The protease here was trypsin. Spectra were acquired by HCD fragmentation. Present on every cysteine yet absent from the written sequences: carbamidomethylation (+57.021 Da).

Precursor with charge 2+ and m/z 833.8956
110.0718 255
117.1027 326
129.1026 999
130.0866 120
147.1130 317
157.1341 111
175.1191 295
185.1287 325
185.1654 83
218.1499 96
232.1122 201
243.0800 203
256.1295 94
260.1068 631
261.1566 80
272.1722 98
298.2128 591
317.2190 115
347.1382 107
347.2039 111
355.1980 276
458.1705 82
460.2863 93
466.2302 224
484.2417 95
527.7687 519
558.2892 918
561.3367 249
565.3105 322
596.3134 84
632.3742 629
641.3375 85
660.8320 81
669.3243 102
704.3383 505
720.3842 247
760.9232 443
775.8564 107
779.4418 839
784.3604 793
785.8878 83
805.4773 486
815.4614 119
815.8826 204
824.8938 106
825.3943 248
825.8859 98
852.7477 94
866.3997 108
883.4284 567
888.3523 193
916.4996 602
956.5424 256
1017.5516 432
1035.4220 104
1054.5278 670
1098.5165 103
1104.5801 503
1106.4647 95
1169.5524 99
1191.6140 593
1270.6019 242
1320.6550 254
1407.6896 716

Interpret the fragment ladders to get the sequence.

A precursor at m/z 833.8956 with charge 2+ means a neutral mass of 1665.777 Da.

The y ions, taken from the C-terminus, build up from water plus a proton (19.018):
y1 175.1191: +156.1013 = R
y3 347.2039: +172.0848 = maybe A + T; order not shown
y4 460.2863: +113.0824 = L/I
y5 561.3367: +101.0504 = T
y6 632.3742: +71.0375 = A
y7 779.4418: +147.0676 = F
y8 916.4996: +137.0578 = H
y9 1017.5516: +101.0520 = T
y10 1104.5801: +87.0285 = S
y11 1191.6140: +87.0339 = S
y12 1320.6550: +129.0410 = E
y13 1407.6896: +87.0346 = S
From the final y ion to the full peptide (MH+): 259.09 = maybe C(+57.02) + V, or M + Q; order not shown

b ions, from the N-terminus, starting at a proton (1.007):
b2 260.1068: +259.0995 = maybe C(+57.02) + V, or M + Q; order not shown
b3 347.1382: +87.0314 = S
b ion 888.3523: +541.2141 = an open gap
b ion 1035.4220: +147.0697 = F
b ion 1106.4647: +71.0427 = A

Sequence with mass gaps: (259.0995 Da)SESSTHFATL(172.0848 Da)R. Read L as L or I.

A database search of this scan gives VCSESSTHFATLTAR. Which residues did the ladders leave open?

The gap of 259.0995 is VC[+57.0215], calculated 259.099.
The gap of 172.0848 is TA, calculated 172.085.
Total: 1665.778 Da calculated, 1665.777 Da from the precursor.

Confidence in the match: 0.99
Fragment matches: H immonium 110.07 | y1 175.12 | a2 232.11 | b2 260.11 | b3 347.14 | y3 347.20 | b4-H2O 458.17 | y4 460.29 | y5 561.34 | y11 2+ 596.31 | y6 632.37 | y12 2+ 660.83 | y14-NH3 2+ 775.86 | y7 779.44 | y14 2+ 784.36 | p-H2O 2+ 824.89 | b8 888.35 | y8 916.50 | y9 1017.55 | b9 1035.42 | y10 1104.58 | b10 1106.46 | y11 1191.61 | y12 1320.66 | y13 1407.69